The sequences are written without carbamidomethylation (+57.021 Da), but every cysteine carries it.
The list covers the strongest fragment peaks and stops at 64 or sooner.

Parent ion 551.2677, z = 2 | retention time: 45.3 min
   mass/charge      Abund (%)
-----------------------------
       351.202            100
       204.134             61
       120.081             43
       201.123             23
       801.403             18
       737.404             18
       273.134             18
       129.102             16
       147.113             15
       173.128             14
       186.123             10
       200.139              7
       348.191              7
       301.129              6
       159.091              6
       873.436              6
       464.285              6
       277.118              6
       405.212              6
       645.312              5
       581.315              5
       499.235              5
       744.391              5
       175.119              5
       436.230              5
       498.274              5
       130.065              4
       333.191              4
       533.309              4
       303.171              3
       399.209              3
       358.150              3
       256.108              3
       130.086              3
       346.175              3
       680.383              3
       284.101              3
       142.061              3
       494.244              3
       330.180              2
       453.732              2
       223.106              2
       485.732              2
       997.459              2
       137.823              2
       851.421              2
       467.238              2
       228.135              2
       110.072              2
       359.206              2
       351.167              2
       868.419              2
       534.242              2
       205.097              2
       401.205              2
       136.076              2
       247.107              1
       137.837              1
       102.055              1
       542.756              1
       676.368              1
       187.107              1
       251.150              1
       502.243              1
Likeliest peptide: NWGVM(ox)VSHR
Est. probability: 95%
Lower-ranked matches: none found
Error: +2.1 ppm
Observed mass: 1100.521 Da
Peptide ends: one end was not made by the enzyme
Order not shown by the fragments: S7-H8
Ion assignments: 110.072 -> immonium H, 159.091 -> immonium W, 175.119 -> y1, 273.134 -> a2, 284.101 -> b2-NH3, 301.129 -> b2, 358.150 -> b3, 399.209 -> y3, 401.205 -> y7++, 485.732 -> y8-NH3++, 494.244 -> y8++, 498.274 -> y4, 542.756 -> prec-NH3++, 581.315 -> y5-CH4SO, 645.312 -> y5, 680.383 -> y6-CH4SO, 737.404 -> y7-CH4SO, 801.403 -> y7

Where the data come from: Proteolysis was carried out with trypsin. Peptides were fragmented with HCD.